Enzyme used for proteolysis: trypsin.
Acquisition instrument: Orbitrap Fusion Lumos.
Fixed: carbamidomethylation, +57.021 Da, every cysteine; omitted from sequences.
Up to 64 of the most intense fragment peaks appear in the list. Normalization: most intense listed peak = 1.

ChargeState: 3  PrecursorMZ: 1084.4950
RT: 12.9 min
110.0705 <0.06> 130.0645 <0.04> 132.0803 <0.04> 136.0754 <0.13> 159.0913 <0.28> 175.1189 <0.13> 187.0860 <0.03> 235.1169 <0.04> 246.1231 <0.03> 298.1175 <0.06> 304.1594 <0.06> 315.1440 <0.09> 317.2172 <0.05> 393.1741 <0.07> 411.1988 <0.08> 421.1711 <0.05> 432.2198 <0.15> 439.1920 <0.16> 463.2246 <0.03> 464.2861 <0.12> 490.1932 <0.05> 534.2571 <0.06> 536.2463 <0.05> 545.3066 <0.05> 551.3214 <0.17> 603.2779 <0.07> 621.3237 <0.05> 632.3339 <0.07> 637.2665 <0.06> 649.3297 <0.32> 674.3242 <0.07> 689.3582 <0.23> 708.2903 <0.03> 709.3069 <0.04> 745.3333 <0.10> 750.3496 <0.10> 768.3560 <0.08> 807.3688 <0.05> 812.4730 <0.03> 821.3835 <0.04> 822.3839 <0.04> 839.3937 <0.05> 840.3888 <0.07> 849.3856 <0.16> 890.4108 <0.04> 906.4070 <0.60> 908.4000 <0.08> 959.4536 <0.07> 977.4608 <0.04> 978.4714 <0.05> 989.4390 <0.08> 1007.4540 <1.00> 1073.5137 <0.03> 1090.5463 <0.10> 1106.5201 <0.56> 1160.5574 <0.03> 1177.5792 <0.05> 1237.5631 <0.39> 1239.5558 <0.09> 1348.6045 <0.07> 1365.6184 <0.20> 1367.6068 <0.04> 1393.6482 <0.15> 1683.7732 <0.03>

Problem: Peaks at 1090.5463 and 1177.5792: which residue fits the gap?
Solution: It works out to 87.0329, which fits serine (S) (residue mass 87.0320).

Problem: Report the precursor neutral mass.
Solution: By the relation M = (m/z − 1.00728) × 3, M is 3250.463 Da.

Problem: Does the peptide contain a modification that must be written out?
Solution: No, none.

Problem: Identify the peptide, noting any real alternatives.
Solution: SVDHPLPGSSLSTDYGSWQMVTGCGSIQER
Assignment confidence: very high, 99%

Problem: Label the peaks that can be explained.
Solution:
110.0705	immonium H
136.0754	immonium Y
159.0913	immonium W
175.1189	y1
235.1169	internal HP
304.1594	y2
315.1440	internal WQ
411.1988	a4
432.2198	y3
439.1920	b4
463.2246	internal DHPL
536.2463	b5
545.3066	y4
632.3339	y5
649.3297	b6
689.3582	y6
807.3688	b16 2+
849.3856	y7
906.4070	y8
959.4536	b10-H2O
977.4608	b10
978.4714	b10 13C
989.4390	y9-H2O
1007.4540	y9
1090.5463	b11
1106.5201	y10
1177.5792	b12
1237.5631	y11
1348.6045	y12-NH3
1365.6184	y12
1393.6482	b14

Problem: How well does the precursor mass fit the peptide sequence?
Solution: Since the calculated m/z is 1084.4959, the error works out to -0.8 ppm.